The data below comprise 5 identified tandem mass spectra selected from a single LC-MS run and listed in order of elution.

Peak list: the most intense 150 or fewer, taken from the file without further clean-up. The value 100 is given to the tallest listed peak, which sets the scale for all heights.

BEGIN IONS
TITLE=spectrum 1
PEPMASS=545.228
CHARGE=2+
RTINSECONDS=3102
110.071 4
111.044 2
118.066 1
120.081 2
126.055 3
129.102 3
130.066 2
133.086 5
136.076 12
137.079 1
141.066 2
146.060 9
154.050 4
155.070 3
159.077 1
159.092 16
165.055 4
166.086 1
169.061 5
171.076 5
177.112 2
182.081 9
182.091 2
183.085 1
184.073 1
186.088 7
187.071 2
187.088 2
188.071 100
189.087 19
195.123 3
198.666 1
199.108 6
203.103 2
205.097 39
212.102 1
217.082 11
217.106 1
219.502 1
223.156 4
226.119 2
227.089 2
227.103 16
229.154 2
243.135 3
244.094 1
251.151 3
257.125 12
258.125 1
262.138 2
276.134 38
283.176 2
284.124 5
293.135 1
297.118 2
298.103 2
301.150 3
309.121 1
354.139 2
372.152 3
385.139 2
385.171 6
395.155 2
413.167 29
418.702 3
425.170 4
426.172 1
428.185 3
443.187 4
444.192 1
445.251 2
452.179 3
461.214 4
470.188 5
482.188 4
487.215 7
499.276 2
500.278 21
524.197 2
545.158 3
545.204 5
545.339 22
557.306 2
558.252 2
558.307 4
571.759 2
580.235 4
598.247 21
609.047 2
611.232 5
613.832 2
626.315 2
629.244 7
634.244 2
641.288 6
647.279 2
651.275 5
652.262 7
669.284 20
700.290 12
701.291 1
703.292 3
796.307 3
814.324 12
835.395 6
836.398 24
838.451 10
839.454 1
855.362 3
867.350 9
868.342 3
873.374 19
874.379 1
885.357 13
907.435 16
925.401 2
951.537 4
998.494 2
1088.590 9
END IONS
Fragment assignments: y1 +W = 205.10; y2 +A = 276.13; y4 +GQ = 461.21; y6 +GE = 647.28; y8 +PE = 873.37; b2 +SE = 217.08; b6 = 629.24; b8 +GQ = 814.32; b9 +A = 885.36; y1-H2O = 187.09; y2-H2O = 258.13; y8-H2O = 855.36; b4-H2O = 425.17; b5-H2O = 482.19; b6-H2O = 611.23; b8-H2O = 796.31; b9-H2O = 867.35; a2 = 189.09; int. GEG = 244.09; int. GQA = 257.13; int. PEG = 284.12; int. GEGQ = 372.15; int. EPEG = 413.17; int. PEGEG = 470.19; int. PEGEGQ = 598.25; imm W = 159.09; b4-H2O M+1 = 426.17; y8 M+1 = 874.38
Peptide call: SEPEGEGQAW, firm
PTMs: none; Chemical formula: C46H64N12O19; Share of listed intensity explained: 37%; Cleavages seen: 5 of 9; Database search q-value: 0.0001

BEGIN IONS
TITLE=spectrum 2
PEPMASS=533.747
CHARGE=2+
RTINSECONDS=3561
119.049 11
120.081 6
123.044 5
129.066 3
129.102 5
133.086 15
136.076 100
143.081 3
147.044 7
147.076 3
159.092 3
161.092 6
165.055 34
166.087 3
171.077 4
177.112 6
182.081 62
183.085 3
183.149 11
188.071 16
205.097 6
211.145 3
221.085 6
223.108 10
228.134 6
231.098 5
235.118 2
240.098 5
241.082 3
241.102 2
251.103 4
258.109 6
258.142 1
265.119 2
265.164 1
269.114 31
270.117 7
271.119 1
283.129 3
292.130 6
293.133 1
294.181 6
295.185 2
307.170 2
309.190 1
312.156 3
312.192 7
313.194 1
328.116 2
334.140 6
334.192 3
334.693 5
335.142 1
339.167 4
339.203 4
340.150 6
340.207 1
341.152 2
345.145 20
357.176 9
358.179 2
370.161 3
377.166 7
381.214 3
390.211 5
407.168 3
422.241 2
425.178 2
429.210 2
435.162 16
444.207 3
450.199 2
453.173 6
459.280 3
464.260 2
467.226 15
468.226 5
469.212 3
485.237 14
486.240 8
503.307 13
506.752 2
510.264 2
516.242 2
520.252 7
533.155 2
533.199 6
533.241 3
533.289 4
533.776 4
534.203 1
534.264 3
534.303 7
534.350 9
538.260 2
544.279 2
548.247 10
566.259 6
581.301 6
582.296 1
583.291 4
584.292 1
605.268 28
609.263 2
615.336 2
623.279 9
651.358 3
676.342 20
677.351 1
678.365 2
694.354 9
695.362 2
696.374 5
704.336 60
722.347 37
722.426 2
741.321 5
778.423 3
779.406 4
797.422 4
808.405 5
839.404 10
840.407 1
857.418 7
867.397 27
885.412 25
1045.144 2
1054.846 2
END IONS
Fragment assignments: y1 +Y = 182.08; y2 +Y = 345.15; y7 = 808.41; b4 = 453.17; b5 +I = 566.26; b6 +G = 623.28; b7 +V = 722.35; b8 +Y = 885.41; b2-H2O = 241.08; b4-H2O = 435.16; b5-H2O = 548.25; b6-H2O = 605.27; b7-H2O = 704.34; b8-H2O = 867.40; a2 = 231.10; a4 = 425.18; a5 = 538.26; a7 = 694.35; a8 = 857.42; imm Y = 136.08; y1 M+1 = 183.09; a7 M+1 = 695.36
Peptide call: EEGHIGVYY, firm
PTMs: none; Chemical formula: C49H67N11O16; Share of listed intensity explained: 46%; Cleavages seen: 6 of 8; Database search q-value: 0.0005

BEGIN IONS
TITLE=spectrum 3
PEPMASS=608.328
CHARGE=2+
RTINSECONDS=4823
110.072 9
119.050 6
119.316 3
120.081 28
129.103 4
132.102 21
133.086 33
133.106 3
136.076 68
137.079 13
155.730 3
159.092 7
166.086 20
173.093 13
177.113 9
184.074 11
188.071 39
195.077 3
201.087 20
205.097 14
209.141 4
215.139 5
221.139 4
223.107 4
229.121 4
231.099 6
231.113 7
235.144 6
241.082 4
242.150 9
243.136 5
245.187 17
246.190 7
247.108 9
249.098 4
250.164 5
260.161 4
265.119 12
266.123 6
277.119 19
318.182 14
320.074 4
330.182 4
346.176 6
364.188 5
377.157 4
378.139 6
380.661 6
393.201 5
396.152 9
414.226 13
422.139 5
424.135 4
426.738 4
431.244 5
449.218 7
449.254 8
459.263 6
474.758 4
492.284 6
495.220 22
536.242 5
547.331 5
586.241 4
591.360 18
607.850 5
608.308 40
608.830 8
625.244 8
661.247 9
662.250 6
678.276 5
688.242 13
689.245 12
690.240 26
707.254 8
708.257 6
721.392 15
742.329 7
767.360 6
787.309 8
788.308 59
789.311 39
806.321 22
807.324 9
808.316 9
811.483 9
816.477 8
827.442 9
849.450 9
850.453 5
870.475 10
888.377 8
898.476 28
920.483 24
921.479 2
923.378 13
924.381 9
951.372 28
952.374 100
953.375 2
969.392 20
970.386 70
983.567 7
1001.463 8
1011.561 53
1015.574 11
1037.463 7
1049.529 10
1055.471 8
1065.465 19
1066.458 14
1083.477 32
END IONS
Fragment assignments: y1 +W = 205.10; y2 +L = 318.18; y6 = 816.48; y8 +AQ = 1015.57; b2 +AE = 201.09; b7 2+ = 393.20; b8 +L = 898.48; b9 +L = 1011.56; a2 = 173.09; a8 = 870.48; a9 = 983.57; imm W = 159.09
Peptide call: AEAQQRTLLW, good
PTMs: none; Chemical formula: C54H86N16O16; Share of listed intensity explained: 13%; Cleavages seen: 5 of 9; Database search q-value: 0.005
Probable second peptide in the scan: EEHVIIQAEF (2+), giving y1 = 166.09; b3 = 396.15; b4 = 495.22; b5 = 608.31; b6 = 721.39; b7 = 849.45; b8 = 920.48; b9 = 1049.53

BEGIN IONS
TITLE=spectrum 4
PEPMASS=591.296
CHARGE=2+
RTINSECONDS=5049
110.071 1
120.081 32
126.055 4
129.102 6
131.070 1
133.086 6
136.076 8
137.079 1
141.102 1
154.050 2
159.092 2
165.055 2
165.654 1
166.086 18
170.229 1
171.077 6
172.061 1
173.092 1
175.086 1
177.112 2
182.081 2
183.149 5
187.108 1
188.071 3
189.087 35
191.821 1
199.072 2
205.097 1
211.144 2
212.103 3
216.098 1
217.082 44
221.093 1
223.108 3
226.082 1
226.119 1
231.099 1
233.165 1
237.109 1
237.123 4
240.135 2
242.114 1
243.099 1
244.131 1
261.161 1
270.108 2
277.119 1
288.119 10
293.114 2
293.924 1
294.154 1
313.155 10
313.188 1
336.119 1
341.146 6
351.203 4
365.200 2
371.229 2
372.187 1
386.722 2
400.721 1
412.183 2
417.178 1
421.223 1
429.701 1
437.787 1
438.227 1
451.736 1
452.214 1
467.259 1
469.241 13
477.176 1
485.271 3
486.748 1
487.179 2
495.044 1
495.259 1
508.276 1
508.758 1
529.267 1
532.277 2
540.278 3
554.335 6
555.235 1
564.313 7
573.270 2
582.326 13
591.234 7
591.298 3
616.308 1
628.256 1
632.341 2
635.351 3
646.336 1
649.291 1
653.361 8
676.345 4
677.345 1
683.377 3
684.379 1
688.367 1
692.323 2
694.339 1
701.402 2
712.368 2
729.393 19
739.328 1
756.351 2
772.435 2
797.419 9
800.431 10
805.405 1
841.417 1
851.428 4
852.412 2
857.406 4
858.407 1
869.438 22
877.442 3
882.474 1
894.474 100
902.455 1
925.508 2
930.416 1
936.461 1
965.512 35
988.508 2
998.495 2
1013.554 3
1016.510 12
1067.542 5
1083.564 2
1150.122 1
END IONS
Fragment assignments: y1 +F = 166.09; y2 +F = 313.16; y4 +KL = 554.34; y5 +E = 683.38; y6 +N = 797.42; y7 +P = 894.47; y8 +A = 965.51; b2 +SE = 217.08; b3 +A = 288.12; b6 +PNE = 628.26; b7 +K = 756.35; b8 +L = 869.44; b9 +F = 1016.51; b9 2+ = 508.76; y7-NH3 = 877.44; b2-H2O = 199.07; b3-H2O = 270.11; b7-NH3 = 739.33; b8-H2O = 851.43; b8-NH3 = 852.41; b9-H2O = 998.50; a2 = 189.09; a9 = 988.51; prec 2+ = 591.30; int. PN = 212.10; int. LF-CO = 233.17; int. LF = 261.16; int. PNE = 341.15; int. EKL = 371.23; int. NEK = 372.19; int. EAPN = 412.18; int. PNEK = 469.24; int. NEKL = 485.27; int. PNEKL = 582.33; int. PNEKLF = 729.39; imm F = 120.08; y5 M+1 = 684.38
Peptide call: SEAPNEKLFF, firm
PTMs: none; Chemical formula: C55H80N12O17; Share of listed intensity explained: 68%; Cleavages seen: 8 of 9; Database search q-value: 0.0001

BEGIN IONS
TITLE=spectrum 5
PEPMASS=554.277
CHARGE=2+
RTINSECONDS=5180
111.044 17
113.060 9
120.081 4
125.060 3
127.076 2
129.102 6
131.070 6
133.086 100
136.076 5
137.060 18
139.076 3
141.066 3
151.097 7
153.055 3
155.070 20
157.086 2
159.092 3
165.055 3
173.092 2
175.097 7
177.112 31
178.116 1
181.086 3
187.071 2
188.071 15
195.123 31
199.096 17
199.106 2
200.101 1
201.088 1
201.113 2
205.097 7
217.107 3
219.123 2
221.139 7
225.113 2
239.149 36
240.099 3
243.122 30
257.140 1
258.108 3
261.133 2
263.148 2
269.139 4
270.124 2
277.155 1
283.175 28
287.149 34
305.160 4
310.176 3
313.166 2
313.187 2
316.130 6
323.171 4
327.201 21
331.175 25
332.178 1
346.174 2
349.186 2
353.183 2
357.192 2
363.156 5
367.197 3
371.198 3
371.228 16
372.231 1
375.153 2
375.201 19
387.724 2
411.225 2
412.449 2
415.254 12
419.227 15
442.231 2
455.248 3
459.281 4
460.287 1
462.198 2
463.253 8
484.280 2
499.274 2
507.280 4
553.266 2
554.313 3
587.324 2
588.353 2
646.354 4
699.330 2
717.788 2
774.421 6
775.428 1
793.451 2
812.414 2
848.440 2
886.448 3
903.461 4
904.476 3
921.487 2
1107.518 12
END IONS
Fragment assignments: y1 +W = 205.10; y3 +QE = 462.20; y7 = 921.49; b2 +GE = 187.07; b6 = 646.35; b7 +Q = 774.42; b8 +E = 903.46; b3-H2O = 316.13; b8-NH3 = 886.45; imm F = 120.08; imm W = 159.09; b7 M+1 = 775.43
Peptide call: GEFKALQEW, good
PTMs: none; Chemical formula: C52H74N12O15; Share of listed intensity explained: 6%; Cleavages seen: 4 of 8; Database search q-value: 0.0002

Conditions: The sample was prepared from Homo sapiens. Recorded for this sample: material: primary tumor tissue (sigmoid colon); clinical group: colon adenocarcinoma; extract: HLA class I peptides (W6/32 immunoprecipitation). There was no protease digestion in this experiment. What were the spectra measured on? Orbitrap Ascend.